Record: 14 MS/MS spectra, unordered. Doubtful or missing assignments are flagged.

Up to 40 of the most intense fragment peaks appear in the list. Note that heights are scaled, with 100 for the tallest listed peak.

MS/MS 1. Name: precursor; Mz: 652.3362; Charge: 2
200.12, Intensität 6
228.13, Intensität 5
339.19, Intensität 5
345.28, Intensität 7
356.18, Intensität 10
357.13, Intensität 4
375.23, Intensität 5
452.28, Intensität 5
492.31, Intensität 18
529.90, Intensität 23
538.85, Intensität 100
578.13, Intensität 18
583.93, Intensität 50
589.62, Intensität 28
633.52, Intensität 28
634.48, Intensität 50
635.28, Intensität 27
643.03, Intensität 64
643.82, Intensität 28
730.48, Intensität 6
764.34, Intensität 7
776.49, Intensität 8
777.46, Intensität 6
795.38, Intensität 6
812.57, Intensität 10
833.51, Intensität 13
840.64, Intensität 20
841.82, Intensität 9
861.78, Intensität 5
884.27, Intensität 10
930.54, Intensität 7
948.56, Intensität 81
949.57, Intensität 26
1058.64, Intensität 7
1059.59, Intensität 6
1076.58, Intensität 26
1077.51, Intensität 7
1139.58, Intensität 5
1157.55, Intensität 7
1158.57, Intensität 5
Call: NLQN(+0.98)GQGVM(+15.99)VVK
Estimated confidence: confident
Alternative assignments: none
Mass error: -1.8 ppm; Backbone bonds with an ion: 7 of 11; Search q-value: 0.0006
Fragment matches: y10++ = 538.85, y9 = 948.56, parent-H2O++ = 643.03, y10 = 1076.58, y9 isotope = 949.57, y4 = 492.31, y8 = 833.51, b8 = 812.57, b3 = 356.18, y7 = 776.49, b11 = 1157.55, y3 = 345.28, y9-H2O = 930.54, y10 isotope = 1077.51, a2 = 200.12, b8-NH3 = 795.38, b11 isotope = 1158.57, b3-NH3 = 339.19, b11-H2O = 1139.58

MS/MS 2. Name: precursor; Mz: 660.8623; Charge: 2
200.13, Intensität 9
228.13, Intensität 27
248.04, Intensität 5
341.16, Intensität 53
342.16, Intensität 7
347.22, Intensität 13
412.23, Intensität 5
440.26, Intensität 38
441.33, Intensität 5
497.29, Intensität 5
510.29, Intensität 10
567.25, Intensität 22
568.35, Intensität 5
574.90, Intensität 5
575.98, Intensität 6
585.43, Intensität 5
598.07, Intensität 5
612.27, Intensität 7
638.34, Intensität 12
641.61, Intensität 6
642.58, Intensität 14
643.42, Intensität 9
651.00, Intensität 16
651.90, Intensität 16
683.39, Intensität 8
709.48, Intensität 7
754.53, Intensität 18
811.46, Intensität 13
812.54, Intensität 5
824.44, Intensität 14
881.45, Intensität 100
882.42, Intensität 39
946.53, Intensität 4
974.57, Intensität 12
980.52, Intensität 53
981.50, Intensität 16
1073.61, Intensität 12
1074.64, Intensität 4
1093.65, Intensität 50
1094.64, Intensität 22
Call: (+57.02)-VALVGDAAGYVTK
Estimated confidence: leaning
Alternative assignments: none
Fragment matches: y9 = 881.45, y10 = 980.52, b3 = 341.16, y11 = 1093.65, y9 isotope = 882.42, b4 = 440.26, b2 = 228.13, y11 isotope = 1094.64, y5 = 567.25, b8 = 754.53, y10 isotope = 981.50, y8 = 824.44, b9 = 811.46, y3 = 347.22, b11 = 1073.61, b10 = 974.57, y6 = 638.34, y4 = 510.29, a2 = 200.13, b7 = 683.39, y7 = 709.48, b6 = 612.27, a4 = 412.23, b5 = 497.29, y2 = 248.04, y5 isotope = 568.35, b9 isotope = 812.54, a10 = 946.53, b11 isotope = 1074.64

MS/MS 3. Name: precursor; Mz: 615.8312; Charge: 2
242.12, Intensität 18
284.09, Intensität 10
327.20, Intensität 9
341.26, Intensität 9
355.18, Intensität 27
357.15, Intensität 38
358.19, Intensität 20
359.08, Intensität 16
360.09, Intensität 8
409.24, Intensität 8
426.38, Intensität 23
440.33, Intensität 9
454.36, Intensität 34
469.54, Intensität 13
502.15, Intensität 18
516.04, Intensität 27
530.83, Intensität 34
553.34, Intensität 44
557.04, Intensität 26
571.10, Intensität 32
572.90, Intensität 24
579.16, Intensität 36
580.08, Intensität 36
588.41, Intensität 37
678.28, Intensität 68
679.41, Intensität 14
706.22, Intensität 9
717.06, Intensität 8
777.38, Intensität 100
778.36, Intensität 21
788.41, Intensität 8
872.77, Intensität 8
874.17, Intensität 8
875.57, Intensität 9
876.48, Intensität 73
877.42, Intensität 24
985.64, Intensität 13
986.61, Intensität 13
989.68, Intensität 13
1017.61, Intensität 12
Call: GLAIVVN(+0.98)DSDVK
Estimated confidence: fairly confident
Alternative assignments: none
Mass error: -2.0 ppm; Backbone bonds with an ion: 5 of 11; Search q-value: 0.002
Fragment matches: y7 = 777.38, y8 = 876.48, y6 = 678.28, b6 = 553.34, b5 = 454.36, y10++ = 530.83, b4 = 355.18, y8 isotope = 877.42, a5 = 426.38, y7 isotope = 778.36, b3 = 242.12, y6 isotope = 679.41, a4 = 327.20

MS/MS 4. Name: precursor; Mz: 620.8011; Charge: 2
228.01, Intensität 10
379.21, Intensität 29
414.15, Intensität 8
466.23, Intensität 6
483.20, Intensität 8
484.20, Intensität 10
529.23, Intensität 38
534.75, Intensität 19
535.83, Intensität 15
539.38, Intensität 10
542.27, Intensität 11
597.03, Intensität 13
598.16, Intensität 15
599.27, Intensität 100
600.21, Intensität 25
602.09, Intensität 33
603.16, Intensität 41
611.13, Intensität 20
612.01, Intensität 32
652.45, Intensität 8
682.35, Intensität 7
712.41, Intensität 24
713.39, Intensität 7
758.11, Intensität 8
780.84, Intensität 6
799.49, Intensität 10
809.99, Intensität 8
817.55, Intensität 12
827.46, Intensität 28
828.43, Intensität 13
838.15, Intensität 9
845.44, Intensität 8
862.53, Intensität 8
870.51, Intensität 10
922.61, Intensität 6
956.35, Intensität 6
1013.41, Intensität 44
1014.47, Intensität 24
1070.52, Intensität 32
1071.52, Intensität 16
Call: (+57.02)-LGGEDIGYGFR
Estimated confidence: fairly confident
Alternative assignments: none
Mass error: -0.6 ppm; Backbone bonds with an ion: 8 of 10; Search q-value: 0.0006
Fragment matches: y5 = 599.27, y9 = 1013.41, b5 = 529.23, y10 = 1070.52, parent-H2O++ = 612.01, y3 = 379.21, y7 = 827.46, y5 isotope = 600.21, y9 isotope = 1014.47, y6 = 712.41, y10 isotope = 1071.52, y7 isotope = 828.43, y4 = 542.27, b2 = 228.01, b4 = 414.15, b8 = 862.53, y6 isotope = 713.39, b7-NH3 = 682.35, y8 = 956.35

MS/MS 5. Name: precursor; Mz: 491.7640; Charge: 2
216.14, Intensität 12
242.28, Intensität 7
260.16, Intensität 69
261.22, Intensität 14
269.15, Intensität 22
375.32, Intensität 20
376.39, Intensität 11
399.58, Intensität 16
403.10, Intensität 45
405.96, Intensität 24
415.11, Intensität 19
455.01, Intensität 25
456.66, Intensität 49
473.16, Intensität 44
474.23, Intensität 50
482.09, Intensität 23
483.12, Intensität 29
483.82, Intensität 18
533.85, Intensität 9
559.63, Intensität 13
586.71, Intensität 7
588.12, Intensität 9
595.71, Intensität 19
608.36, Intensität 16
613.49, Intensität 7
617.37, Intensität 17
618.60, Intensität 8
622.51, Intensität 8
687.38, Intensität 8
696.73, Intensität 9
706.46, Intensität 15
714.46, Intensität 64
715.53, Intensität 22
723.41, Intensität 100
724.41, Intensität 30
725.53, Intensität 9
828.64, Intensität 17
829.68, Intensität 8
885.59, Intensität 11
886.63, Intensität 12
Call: PGNPLEDLK
Estimated confidence: confident
Alternative assignments: none
Mass error: +0.3 ppm; Backbone bonds with an ion: 6 of 8; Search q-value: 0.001; Termini: one end was not made by the enzyme
Fragment matches: b7 = 723.41, y2 = 260.16, y6 = 714.46, b7 isotope = 724.41, y6 isotope = 715.53, b3 = 269.15, y3 = 375.32, y5 = 617.37, y7 = 828.64, b6 = 608.36, y8 = 885.59, y7 isotope = 829.68, y2-H2O = 242.28

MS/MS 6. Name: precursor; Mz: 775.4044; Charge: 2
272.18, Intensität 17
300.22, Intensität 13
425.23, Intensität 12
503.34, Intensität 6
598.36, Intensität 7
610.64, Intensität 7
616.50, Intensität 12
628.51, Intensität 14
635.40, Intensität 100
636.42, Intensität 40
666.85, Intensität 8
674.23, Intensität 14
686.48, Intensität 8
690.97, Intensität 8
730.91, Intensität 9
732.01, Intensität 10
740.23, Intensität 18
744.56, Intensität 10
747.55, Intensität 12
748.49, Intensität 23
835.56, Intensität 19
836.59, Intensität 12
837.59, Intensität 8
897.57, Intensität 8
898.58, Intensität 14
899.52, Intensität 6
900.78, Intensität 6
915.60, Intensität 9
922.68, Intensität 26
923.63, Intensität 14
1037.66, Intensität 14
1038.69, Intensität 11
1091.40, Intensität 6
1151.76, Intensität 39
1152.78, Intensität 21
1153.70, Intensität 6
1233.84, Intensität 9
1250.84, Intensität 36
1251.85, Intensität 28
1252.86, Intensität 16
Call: WIVNDSSLPLSYR
Estimated confidence: confident
Alternative assignments: none
Mass error: +0.4 ppm; Backbone bonds with an ion: 8 of 12; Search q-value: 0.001; Termini: one end was not made by the enzyme
Fragment matches: y5 = 635.40, y5 isotope = 636.42, y10 = 1151.76, y11 = 1250.84, y11 isotope = 1251.85, y8 = 922.68, y6 = 748.49, y10 isotope = 1152.78, y7 = 835.56, a2 = 272.18, y8 isotope = 923.63, b5 = 628.51, y9 = 1037.66, b8-NH3 = 898.58, b2 = 300.22, y7 isotope = 836.59, y3 = 425.23, y9 isotope = 1038.69, b8 = 915.60, b8-H2O = 897.57, b5-H2O = 610.64, b8-NH3 isotope = 899.52

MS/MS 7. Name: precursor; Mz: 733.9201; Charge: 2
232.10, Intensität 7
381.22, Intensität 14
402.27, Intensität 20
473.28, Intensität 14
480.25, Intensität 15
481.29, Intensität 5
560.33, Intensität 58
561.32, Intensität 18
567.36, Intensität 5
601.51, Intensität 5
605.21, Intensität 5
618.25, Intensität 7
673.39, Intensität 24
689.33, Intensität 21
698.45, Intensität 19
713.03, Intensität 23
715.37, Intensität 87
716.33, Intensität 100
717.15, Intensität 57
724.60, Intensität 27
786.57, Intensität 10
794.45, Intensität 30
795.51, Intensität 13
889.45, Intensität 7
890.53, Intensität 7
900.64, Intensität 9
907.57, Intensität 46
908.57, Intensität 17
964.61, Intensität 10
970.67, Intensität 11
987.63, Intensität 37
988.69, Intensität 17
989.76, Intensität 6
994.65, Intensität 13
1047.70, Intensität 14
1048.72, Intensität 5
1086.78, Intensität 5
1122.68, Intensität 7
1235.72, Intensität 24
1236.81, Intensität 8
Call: LN(-17.03)GLVSNLISAGLGR
Estimated confidence: leaning
Alternative assignments: none
Fragment matches: y6 = 560.33, b9 = 907.57, y10 = 987.63, b8 = 794.45, b13 = 1235.72, y7 = 673.39, y4 = 402.27, y6 isotope = 561.32, y10 isotope = 988.69, b9 isotope = 908.57, b5 = 480.25, b11-H2O = 1047.70, y5 = 473.28, b4 = 381.22, b8 isotope = 795.51, b10 = 994.65, y8 = 786.57, y9 = 900.64, b13 isotope = 1236.81, b9-H2O = 889.45, b12 = 1122.68, y2 = 232.10, b5 isotope = 481.29, b6 = 567.36, y11 = 1086.78

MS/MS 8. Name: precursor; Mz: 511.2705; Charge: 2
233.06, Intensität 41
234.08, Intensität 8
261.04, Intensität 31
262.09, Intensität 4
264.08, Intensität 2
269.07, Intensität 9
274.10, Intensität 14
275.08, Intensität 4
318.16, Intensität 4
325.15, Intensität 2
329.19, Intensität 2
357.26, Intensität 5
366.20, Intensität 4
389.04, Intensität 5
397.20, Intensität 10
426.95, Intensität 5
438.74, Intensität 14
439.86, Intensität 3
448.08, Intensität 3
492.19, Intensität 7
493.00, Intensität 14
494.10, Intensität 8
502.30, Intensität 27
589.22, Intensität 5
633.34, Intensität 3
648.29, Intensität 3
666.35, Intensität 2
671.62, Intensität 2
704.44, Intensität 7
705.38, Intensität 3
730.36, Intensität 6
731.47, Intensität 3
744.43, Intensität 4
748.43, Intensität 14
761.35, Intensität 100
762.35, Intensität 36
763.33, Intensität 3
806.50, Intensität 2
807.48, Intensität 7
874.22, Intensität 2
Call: FIGN(+0.98)SIDVR
Estimated confidence: confident
Alternative assignments: none
Mass error: +2.4 ppm; Backbone bonds with an ion: 5 of 8; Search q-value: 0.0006
Fragment matches: y7 = 761.35, a2 = 233.06, y7 isotope = 762.35, b2 = 261.04, b7 = 748.43, y2 = 274.10, y6 = 704.44, a5 = 492.19, b7-H2O = 730.36, y3 = 389.04, y5 = 589.22, b3 = 318.16, y7-NH3 = 744.43, b7-H2O isotope = 731.47, y6 isotope = 705.38, b6 = 633.34

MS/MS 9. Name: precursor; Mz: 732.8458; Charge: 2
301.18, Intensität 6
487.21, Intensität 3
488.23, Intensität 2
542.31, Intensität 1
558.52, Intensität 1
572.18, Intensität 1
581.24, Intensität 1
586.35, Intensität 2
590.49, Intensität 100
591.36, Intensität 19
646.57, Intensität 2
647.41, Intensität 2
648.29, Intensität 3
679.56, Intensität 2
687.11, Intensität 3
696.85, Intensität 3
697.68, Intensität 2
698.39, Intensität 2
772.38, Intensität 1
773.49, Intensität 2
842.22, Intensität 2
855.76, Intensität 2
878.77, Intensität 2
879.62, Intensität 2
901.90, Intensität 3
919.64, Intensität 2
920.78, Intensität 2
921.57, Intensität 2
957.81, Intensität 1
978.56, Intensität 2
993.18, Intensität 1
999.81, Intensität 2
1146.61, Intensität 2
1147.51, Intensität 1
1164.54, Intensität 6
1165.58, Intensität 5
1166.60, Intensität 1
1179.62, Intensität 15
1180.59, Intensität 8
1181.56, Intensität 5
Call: N(+0.98)GIPYM(+15.99)GEVWPGK
Estimated confidence: leaning
Alternative assignments: none
Fragment matches: y10++ = 590.49, y10 = 1179.62, y10 isotope = 1180.59, y3 = 301.18, b10 = 1164.54, b10 isotope = 1165.58, y4 = 487.21, y6-NH3 = 698.39, b9 = 978.56, y5 = 586.35

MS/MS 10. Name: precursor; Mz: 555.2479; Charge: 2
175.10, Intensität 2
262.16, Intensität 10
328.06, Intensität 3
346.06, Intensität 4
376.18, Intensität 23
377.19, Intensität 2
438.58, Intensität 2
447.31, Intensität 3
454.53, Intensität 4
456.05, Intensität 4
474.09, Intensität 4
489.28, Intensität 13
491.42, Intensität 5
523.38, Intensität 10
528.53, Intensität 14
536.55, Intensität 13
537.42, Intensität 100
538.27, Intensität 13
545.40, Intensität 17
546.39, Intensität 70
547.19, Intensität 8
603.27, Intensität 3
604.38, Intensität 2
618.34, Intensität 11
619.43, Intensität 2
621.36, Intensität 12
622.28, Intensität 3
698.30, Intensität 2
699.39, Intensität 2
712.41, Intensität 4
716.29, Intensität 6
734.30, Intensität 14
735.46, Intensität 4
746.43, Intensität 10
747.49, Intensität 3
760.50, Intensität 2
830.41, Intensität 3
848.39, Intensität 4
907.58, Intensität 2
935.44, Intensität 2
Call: (+27.99)-STM(+15.99)QELNSR
Estimated confidence: leaning
Alternative assignments: S(+27.99)TM(+15.99)QELNSR (doubtful); ST(+27.99)M(+15.99)QELNSR (doubtful)
The site of the modification is ambiguous.
Fragment matches (first sequence): parent-H2O++ = 546.39, y3 = 376.18, b6 = 734.30, y4 = 489.28, b5 = 621.36, y5 = 618.34, y2 = 262.16, y6 = 746.43, b6-H2O = 716.29, b3-H2O = 346.06, b6 isotope = 735.46, b4-H2O = 474.09, b7 = 848.39, y7++ = 447.31, y6 isotope = 747.49, b5-H2O = 603.27, b7-H2O = 830.41, b5 isotope = 622.28, b8 = 935.44, y5 isotope = 619.43, y3 isotope = 377.19, y1 = 175.10

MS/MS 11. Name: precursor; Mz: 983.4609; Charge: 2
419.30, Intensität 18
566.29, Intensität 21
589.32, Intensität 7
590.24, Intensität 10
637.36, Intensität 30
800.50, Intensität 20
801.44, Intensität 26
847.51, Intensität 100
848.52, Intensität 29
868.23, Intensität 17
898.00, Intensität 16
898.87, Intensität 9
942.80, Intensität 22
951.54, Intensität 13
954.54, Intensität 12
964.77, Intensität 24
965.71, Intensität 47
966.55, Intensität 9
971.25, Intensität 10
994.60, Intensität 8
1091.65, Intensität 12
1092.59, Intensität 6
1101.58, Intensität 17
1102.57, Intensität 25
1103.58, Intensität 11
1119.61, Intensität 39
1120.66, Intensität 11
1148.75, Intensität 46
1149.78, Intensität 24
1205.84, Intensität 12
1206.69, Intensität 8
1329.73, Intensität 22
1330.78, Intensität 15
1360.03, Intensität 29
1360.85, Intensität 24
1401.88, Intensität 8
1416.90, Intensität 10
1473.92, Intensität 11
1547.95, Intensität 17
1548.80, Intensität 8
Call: (+57.02)-SSGGM(+15.99)GGPGGPGFPLAFGQSK
Estimated confidence: tentative
Alternative assignments: none
Fragment matches: y8 = 847.51, y11 = 1148.75, b13 = 1119.61, y6 = 637.36, y14 = 1360.03, y8 isotope = 848.52, y11 isotope = 1149.78, y14 isotope = 1360.85, b15 = 1329.73, y5 = 566.29, b10-H2O = 800.50, y4 = 419.30, b13-H2O = 1101.58, y19++ = 868.23, b17 = 1547.95, b15 isotope = 1330.78, b12-H2O = 954.54, y12 = 1205.84, y16 = 1473.92, b13 isotope = 1120.66, y15 = 1416.90, b17 isotope = 1548.80, y9 = 994.60, y12 isotope = 1206.69, b7-H2O = 589.32

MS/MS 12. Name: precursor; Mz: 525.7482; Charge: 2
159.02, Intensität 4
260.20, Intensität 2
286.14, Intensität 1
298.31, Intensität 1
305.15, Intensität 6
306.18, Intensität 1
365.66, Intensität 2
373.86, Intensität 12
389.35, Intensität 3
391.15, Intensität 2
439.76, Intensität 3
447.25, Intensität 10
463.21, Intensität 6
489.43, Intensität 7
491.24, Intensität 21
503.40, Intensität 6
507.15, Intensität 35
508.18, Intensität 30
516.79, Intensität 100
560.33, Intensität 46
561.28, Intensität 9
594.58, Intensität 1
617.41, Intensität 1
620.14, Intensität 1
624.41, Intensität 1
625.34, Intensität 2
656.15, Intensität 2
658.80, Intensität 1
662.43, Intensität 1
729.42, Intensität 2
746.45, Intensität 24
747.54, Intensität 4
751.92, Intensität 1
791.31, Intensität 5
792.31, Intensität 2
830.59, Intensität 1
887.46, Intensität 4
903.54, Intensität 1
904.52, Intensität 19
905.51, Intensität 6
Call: (+27.99)-EFWGNEIK
Estimated confidence: fairly confident
Alternative assignments: none
Mass error: +0.0 ppm; Backbone bonds with an ion: 7 of 7; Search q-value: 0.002
Fragment matches: parent-H2O++ = 516.79, y5 = 560.33, y6 = 746.45, b3 = 491.24, b7 = 904.52, y6++ = 373.86, y7++ = 447.25, y5 isotope = 561.28, y4 = 503.40, a3 = 463.21, b2 = 305.15, b7 isotope = 905.51, b6 = 791.31, immonium W = 159.02, b7-NH3 = 887.46, y6 isotope = 747.54, y3 = 389.35, y2 = 260.20, b6 isotope = 792.31

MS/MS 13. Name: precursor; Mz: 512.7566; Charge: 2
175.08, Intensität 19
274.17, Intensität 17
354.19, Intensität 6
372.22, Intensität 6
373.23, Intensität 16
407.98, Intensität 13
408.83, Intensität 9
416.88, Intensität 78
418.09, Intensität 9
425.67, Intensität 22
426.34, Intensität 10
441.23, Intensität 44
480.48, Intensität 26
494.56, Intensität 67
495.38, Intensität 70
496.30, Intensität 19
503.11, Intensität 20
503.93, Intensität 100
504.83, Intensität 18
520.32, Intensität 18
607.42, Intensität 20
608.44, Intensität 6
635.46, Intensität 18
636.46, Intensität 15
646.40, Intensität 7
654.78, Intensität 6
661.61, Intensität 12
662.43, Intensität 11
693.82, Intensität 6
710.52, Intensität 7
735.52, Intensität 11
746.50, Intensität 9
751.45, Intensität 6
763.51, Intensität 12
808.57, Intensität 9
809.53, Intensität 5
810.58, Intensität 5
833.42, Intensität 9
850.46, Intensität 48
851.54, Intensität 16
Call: SSSQS(+27.99)FVVR
Estimated confidence: leaning
Alternative assignments: SSS(+27.99)QSFVVR (doubtful)
The site of the modification is ambiguous.
Fragment matches (first sequence): parent-H2O++ = 503.93, y7-H2O++ = 416.88, y7 = 850.46, y7++ = 425.67, b2 or y1 = 175.08, y4 = 520.32, y5 = 635.46, y2 = 274.17, y7 isotope = 851.54, y3 = 373.23, y6 = 763.51, b8-NH3 or y7-NH3 = 833.42, b4-H2O = 372.22, b7 = 751.45

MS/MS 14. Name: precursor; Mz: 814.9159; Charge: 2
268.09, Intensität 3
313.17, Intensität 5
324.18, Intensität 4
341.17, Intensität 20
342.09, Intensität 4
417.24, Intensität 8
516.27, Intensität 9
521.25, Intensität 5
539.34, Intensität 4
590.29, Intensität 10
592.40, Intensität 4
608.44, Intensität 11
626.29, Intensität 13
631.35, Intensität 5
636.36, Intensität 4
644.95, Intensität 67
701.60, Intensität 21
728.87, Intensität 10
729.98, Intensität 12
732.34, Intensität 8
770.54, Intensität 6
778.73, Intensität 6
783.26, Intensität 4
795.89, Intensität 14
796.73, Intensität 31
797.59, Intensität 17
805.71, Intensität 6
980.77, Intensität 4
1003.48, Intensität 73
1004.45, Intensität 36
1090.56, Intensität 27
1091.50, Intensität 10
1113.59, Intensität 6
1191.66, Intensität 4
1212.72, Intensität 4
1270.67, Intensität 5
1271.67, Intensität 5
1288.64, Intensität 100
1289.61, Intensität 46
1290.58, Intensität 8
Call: (+57.02)-LGLPTSPSSTDVQNR
Estimated confidence: fairly confident
Alternative assignments: none
Mass error: +0.4 ppm; Backbone bonds with an ion: 10 of 14; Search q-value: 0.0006
Fragment matches: y12 = 1288.64, y9 = 1003.48, y12++ = 644.95, y12 isotope = 1289.61, y9 isotope = 1004.45, y10 = 1090.56, y13++ = 701.60, b3 = 341.17, b6 = 626.29, y14++ = 729.98, b6-H2O = 608.44, y10 isotope = 1091.50, y4 = 516.27, y3 = 417.24, y6 = 732.34, b11 = 1113.59, y12-H2O = 1270.67, b5-H2O = 521.25, y5 = 631.35, a3 = 313.17, b3-NH3 = 324.18, b12 = 1212.72, b5 = 539.34, y11 = 1191.66

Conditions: Sample origin: Populus tremula x Populus alba. The protease here was trypsin. The experiment used LTQ Orbitrap Velos as its mass spectrometer. Expect fragment mass errors of up to 0.5 m/z.